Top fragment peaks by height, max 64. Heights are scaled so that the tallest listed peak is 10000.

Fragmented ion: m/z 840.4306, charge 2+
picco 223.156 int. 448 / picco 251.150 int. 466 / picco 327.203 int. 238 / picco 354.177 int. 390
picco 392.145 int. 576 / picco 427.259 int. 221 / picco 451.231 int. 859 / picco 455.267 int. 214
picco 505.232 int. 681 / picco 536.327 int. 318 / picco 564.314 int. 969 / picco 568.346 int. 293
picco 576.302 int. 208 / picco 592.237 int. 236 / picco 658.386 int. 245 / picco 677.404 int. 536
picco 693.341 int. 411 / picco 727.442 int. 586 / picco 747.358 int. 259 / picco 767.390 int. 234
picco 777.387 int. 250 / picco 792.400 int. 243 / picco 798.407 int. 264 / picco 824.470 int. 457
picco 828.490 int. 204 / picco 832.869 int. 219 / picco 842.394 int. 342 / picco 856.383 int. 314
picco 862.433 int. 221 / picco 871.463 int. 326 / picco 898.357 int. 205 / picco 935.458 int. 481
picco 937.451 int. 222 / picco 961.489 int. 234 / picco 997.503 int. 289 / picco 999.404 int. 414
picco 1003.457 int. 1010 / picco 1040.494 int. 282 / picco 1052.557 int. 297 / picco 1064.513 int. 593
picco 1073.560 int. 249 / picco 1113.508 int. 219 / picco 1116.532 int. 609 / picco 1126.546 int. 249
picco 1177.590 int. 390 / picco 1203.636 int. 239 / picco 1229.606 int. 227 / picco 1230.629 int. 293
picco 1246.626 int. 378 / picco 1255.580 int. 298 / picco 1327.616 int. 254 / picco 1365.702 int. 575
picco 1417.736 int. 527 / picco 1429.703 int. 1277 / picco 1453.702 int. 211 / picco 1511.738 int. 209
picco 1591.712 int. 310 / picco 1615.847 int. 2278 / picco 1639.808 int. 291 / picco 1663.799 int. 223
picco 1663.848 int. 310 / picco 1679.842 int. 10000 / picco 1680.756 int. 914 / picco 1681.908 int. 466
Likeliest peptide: HIAELIFYM[Oxidation]EELR (90%)
Chemical formula: C77H118N18O22S | Theoretical neutral mass: 1678.8389 Da | Precursor error: +4.6 ppm | Bond coverage: 5 of 12 | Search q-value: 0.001 | From protein: Nck-associated protein 1 (NCKAP1, Q9Y2A7) | Stretches of unproven order: H1-I2, A3-E4, Y8-R13
Fragment ions: prec = 1679.842, y11 = 1429.703, y7 = 1003.457, b5 = 564.314, b4 = 451.231, y8 = 1116.532, y11-CH4SO = 1365.702, b6 = 677.404, b2 = 251.150, b7 = 824.470, a2 = 223.156, y6 = 856.383, y9 = 1229.606

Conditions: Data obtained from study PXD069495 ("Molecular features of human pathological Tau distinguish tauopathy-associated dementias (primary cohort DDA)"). The sample is from Homo sapiens. Proteolysis was carried out with trypsin. Recorded on timsTOF Pro.